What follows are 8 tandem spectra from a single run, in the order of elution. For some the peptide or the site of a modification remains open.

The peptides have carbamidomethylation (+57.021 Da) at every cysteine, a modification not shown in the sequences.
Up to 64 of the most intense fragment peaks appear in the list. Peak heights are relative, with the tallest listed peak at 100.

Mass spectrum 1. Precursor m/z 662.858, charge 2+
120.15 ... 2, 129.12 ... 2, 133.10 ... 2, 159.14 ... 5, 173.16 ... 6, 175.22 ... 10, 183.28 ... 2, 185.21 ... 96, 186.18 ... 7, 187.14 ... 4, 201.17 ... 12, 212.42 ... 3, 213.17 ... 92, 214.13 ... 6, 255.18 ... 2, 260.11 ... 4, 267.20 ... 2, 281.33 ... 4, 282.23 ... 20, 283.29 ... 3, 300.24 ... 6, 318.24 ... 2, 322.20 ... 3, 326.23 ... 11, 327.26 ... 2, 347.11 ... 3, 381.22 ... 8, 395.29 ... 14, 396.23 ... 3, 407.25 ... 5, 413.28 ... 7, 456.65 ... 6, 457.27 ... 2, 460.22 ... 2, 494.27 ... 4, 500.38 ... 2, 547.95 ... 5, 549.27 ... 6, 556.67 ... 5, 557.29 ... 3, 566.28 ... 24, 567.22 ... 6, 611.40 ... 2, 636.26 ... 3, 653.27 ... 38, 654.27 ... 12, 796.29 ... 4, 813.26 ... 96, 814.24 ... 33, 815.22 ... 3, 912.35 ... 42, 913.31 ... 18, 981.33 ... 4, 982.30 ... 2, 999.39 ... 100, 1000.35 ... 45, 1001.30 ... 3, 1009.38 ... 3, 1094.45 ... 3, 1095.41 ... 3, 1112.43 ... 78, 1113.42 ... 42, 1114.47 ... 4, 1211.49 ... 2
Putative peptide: LVLSVCSPFFR
Reliability: 99%
Theoretical neutral mass: 1323.7009 Da; Neutral mass: 1323.701 Da; Order not shown by the fragments: P8-F9
Fragment assignments:
- y1, 175.22
- y2, 322.20
- y4, 566.28
- y5, 653.27
- y6, 813.26
- y6²⁺, 407.25
- y7, 912.35
- y7²⁺, 456.65
- y8, 999.39
- y9, 1112.43
- y9²⁺, 556.67
- y10, 1211.49
- b2, 213.17
- b3, 326.23
- b4, 413.28
- y4-NH3, 549.27
- y5-NH3, 636.26
- y6-NH3, 796.29
- y8-H2O, 981.33
- y9-H2O, 1094.45
- b4-H2O, 395.29
- b5-H2O, 494.27
- a2, 185.21
- immonium F, 120.15
- y4 isotope, 567.22
- y6 isotope, 814.24
- y7 isotope, 913.31
- y8 isotope, 1000.35
- y9 isotope, 1113.42

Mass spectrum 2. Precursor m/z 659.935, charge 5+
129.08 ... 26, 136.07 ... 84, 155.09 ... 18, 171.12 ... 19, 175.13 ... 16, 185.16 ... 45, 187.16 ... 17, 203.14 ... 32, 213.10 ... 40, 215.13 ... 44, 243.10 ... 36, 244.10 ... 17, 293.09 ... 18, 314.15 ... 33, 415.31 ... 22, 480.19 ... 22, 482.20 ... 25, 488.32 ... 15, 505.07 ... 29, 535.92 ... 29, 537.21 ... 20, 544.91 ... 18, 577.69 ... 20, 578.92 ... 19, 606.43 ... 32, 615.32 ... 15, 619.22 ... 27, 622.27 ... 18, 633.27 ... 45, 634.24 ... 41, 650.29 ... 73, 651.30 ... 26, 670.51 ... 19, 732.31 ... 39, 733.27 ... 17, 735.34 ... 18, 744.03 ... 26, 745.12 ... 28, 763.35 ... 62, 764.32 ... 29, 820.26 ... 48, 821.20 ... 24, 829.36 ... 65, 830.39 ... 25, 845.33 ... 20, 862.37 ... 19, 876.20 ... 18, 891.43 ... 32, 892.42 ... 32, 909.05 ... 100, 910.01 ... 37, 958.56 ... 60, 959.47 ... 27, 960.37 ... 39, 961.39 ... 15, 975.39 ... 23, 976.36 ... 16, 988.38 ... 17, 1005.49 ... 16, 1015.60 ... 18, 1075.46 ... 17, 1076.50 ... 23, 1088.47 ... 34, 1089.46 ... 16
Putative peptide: IGLGTHAIPDYEIVSENFHEMLPLHSFTK
Reliability: 99%
Theoretical neutral mass: 3294.6383 Da; Neutral mass: 3294.639 Da; Order not shown by the fragments: I1-G2, L3-A7, P9-D10, Y11-I13, S15-N17, H19-E20, M21-L22, S26-K29
Fragment assignments:
- y4, 482.20
- y5, 619.22
- y6, 732.31
- y7, 829.36
- y7²⁺, 415.31
- y9²⁺, 537.21
- y11²⁺, 670.51
- y12²⁺, 744.03
- y15²⁺, 909.05
- y15³⁺, 606.43
- y16²⁺, 958.56
- y21³⁺, 845.33
- b2, 171.12
- b7, 650.29
- b8, 763.35
- b10, 975.39
- b10²⁺, 488.32
- y1-H2O, 129.08
- a7, 622.27
- immonium Y, 136.07
- b7 isotope, 651.30
- y6 isotope, 733.27
- b8 isotope, 764.32
- y7 isotope, 830.39
- b10 isotope, 976.36

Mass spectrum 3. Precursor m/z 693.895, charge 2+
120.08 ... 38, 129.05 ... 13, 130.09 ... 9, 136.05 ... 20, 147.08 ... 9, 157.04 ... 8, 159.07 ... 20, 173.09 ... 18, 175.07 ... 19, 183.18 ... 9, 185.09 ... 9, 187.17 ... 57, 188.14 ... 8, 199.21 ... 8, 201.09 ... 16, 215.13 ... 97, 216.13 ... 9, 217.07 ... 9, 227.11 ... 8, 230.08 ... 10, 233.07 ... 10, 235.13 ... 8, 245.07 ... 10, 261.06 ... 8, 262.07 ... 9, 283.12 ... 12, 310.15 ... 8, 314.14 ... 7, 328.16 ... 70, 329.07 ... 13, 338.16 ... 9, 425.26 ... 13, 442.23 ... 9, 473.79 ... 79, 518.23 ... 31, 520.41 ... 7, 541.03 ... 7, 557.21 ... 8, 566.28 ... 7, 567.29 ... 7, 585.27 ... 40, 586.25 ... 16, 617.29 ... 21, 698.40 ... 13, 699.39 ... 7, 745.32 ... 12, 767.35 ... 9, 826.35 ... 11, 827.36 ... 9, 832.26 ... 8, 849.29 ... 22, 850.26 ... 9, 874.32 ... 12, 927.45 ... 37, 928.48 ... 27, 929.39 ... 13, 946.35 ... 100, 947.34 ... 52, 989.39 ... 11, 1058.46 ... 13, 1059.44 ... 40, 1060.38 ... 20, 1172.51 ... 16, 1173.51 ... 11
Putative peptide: TLILPPWVEYR
Reliability: 99%
Theoretical neutral mass: 1385.7707 Da; Neutral mass: 1385.775 Da; Order not shown by the fragments: T1-L2, P6-W7, V8-E9
Fragment assignments:
- y1, 175.07
- y2, 338.16
- y4, 566.28
- y6, 849.29
- y6²⁺, 425.26
- y7, 946.35
- y7²⁺, 473.79
- y8, 1059.44
- y9, 1172.51
- b2, 215.13
- b3, 328.16
- y1-H2O, 157.04
- y6-NH3, 832.26
- b3-H2O, 310.15
- b5-H2O, 520.41
- b6-H2O, 617.29
- a2, 187.17
- immonium Y, 136.05
- immonium W, 159.07
- y6 isotope, 850.26
- y7 isotope, 947.34
- y8 isotope, 1060.38
- y9 isotope, 1173.51

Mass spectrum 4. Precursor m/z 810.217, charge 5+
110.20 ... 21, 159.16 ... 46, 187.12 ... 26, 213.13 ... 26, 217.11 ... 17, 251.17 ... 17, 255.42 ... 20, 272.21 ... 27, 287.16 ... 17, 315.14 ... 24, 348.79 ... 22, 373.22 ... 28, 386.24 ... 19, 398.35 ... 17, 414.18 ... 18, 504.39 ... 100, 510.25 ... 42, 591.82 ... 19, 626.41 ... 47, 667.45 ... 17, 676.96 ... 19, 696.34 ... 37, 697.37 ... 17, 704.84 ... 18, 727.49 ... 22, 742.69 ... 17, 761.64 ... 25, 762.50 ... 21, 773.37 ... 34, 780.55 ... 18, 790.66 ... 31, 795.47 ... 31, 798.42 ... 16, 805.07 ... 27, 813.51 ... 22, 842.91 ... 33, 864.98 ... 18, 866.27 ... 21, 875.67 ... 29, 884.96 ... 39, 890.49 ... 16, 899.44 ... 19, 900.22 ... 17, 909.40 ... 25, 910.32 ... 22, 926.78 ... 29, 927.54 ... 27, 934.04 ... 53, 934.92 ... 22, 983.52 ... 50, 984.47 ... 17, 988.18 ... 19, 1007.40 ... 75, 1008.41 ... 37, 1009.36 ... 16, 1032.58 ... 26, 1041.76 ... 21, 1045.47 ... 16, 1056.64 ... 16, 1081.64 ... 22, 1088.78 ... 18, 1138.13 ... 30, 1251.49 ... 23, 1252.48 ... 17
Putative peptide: VSGGLVDDDHRPFLDENVPVLHLVATPFPDVWHTPR
Reliability: 99%
Theoretical neutral mass: 4046.0439 Da; Neutral mass: 4046.049 Da; Order not shown by the fragments: V1-S2, G3-L5, V6-F13, L14-V18, P19-V20, L23-A25, P27-F28, P29-D30, P35-R36
Fragment assignments:
- y2, 272.21
- y3, 373.22
- y4, 510.25
- y5, 696.34
- y5²⁺, 348.79
- y6, 795.47
- y6²⁺, 398.35
- y8, 1007.40
- y8²⁺, 504.39
- y10, 1251.49
- y10²⁺, 626.41
- y11²⁺, 676.96
- y18²⁺, 1041.76
- y23³⁺, 884.96
- b2, 187.12
- b5, 414.18
- b18²⁺, 983.52
- b20²⁺, 1081.64
- b21²⁺, 1138.13
- b22³⁺, 805.07
- b25³⁺, 899.44
- a5, 386.24
- b17²⁺ or y24³⁺, 934.04
- immonium H, 110.20
- y5 isotope, 697.37
- y8 isotope, 1008.41
- y10 isotope, 1252.48

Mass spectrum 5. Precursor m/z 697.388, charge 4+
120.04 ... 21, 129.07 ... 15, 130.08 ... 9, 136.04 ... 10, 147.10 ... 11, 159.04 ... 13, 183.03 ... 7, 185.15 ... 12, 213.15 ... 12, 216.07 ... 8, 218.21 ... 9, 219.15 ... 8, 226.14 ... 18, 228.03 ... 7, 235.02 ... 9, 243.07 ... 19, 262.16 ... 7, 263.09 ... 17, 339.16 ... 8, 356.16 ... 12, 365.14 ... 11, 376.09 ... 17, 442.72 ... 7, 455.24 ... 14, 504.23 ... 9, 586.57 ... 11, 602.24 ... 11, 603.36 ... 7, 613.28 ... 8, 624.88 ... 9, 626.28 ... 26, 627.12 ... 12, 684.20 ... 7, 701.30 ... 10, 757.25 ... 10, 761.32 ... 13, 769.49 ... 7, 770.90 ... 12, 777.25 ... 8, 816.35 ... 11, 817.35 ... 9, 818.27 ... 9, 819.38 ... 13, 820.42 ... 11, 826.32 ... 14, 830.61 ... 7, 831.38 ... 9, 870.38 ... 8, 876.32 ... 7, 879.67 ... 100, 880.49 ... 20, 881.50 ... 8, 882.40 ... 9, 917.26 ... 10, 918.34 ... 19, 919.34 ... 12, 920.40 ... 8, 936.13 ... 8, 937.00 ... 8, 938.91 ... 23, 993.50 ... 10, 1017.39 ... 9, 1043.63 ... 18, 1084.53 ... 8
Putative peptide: NQIVFVTNLPNEYLHKDLVALFAK
Reliability: 99%
Theoretical neutral mass: 2785.5167 Da; Neutral mass: 2785.523 Da; Order not shown by the fragments: N1-Q2, N11-D17, L18-L21
Fragment assignments:
- y1, 147.10
- y2, 218.21
- y3, 365.14
- y3²⁺, 183.03
- y7, 761.32
- y14²⁺, 831.38
- y15²⁺, 879.67
- y16²⁺, 936.13
- y17²⁺, 993.50
- y18²⁺, 1043.63
- b2, 243.07
- b3, 356.16
- b4, 455.24
- b5, 602.24
- b6, 701.30
- y1-H2O, 129.07
- y15-H2O²⁺, 870.38
- b3-NH3, 339.16
- immonium F, 120.04
- immonium Y, 136.04

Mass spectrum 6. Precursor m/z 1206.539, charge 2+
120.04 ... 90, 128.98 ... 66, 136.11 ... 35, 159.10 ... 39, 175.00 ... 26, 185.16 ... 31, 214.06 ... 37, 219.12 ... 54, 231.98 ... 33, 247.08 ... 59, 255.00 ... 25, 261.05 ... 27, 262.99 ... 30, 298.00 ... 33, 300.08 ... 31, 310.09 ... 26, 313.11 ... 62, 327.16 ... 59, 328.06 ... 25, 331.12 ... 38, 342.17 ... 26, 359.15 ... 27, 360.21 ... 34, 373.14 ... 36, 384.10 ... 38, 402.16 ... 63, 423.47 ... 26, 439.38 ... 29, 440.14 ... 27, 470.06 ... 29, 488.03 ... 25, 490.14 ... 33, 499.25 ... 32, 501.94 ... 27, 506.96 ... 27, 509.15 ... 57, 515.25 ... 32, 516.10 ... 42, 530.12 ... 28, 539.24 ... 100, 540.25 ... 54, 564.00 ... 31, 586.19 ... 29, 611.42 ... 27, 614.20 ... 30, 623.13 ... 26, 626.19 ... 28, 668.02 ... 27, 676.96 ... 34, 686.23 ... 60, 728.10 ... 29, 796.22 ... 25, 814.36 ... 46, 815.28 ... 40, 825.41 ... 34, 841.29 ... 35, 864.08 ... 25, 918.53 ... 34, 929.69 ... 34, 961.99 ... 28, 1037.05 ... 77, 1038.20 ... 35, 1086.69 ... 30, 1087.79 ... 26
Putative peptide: FVFDWDAGEDTSIDYNNLYK
Reliability: 90%
Theoretical neutral mass: 2411.0594 Da; Neutral mass: 2411.063 Da; Order not shown by the fragments: F1-V2, F3-D4, W5-D14, Y15-L18, Y19-K20
Fragment assignments:
- y2, 310.09
- y6, 814.36
- b2, 247.08
- b4, 509.15
- y1-H2O, 128.98
- y6-H2O, 796.22
- a2, 219.12
- immonium Y, 136.11
- immonium W, 159.10

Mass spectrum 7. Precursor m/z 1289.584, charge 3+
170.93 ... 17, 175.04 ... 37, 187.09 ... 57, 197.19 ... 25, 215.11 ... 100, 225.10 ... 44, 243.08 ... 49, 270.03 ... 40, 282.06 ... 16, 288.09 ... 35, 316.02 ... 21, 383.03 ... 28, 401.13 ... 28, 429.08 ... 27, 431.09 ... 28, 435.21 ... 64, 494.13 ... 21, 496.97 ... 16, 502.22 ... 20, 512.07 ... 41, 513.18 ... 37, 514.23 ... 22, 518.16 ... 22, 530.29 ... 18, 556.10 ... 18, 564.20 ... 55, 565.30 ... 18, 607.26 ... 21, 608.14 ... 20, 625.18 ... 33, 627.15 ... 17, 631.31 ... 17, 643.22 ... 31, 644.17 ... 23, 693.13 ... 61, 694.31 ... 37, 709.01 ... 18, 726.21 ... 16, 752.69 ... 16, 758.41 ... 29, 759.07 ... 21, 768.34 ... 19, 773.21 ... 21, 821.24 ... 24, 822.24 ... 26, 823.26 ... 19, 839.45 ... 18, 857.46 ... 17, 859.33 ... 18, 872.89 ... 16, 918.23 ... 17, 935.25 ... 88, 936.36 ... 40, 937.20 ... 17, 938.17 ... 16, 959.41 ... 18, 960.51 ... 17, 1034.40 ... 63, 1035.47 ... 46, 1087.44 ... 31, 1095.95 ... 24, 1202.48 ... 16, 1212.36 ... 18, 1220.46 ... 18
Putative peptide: ELGETLTDEELREMIDEADLDNDGEVNQEEFLR
Reliability: 99%
Theoretical neutral mass: 3865.7324 Da; Neutral mass: 3865.730 Da; Order not shown by the fragments: E1-L2, G3-E4, T7-D8, E9-E13, M14-D19, L20-D23, G24-E25
Fragment assignments:
- y1, 175.04
- y2, 288.09
- y3, 435.21
- y4, 564.20
- y5, 693.13
- y6, 821.24
- y7, 935.25
- y8, 1034.40
- y10, 1220.46
- y14²⁺, 839.45
- b2, 243.08
- b4, 429.08
- b5, 530.29
- b6, 643.22
- b8, 859.33
- b13²⁺, 758.41
- b19²⁺, 1095.95
- y2-H2O, 270.03
- b3-H2O, 282.06
- b6-H2O, 625.18
- b7-H2O, 726.21
- b11-H2O, 1212.36
- a2, 215.11
- a4, 401.13
- y10-H2O or a11, 1202.48
- y4 isotope, 565.30
- y7 isotope, 936.36
- y8 isotope, 1035.47

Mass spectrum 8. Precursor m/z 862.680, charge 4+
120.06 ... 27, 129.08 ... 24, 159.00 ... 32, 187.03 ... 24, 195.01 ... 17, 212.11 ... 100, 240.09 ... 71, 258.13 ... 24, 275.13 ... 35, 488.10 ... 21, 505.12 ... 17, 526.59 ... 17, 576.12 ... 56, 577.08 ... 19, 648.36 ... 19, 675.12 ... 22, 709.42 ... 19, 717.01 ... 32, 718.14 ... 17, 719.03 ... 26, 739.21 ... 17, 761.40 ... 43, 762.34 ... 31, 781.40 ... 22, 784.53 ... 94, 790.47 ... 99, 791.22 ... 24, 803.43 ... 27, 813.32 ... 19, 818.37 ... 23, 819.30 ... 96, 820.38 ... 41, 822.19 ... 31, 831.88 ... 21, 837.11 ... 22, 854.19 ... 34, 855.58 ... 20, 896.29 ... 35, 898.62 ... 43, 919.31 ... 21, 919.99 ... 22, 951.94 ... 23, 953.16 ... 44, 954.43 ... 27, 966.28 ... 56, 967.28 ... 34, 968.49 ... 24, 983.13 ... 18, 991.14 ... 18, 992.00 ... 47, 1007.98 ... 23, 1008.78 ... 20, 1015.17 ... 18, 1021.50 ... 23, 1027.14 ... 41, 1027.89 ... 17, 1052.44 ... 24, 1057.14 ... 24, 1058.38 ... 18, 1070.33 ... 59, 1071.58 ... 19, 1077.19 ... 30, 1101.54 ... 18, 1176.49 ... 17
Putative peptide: KKSPNLNANAVCDTM(ox)AVTAM(ox)IQSHLPEAYLK
Reliability: 35%
Neutral mass: 3446.691 Da
Fragment assignments:
- b18²⁺, 966.28
- b10-NH3, 1021.50
- y1-H2O or b2²⁺, 129.08

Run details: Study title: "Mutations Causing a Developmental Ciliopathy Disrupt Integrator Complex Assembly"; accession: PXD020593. The study covers Drosophila melanogaster and Homo sapiens. Sample conditions: strain: S2. The proteins underwent trypsin digestion. The peptides were measured on Orbitrap Fusion. Fragment m/z values are accurate only to about 0.5.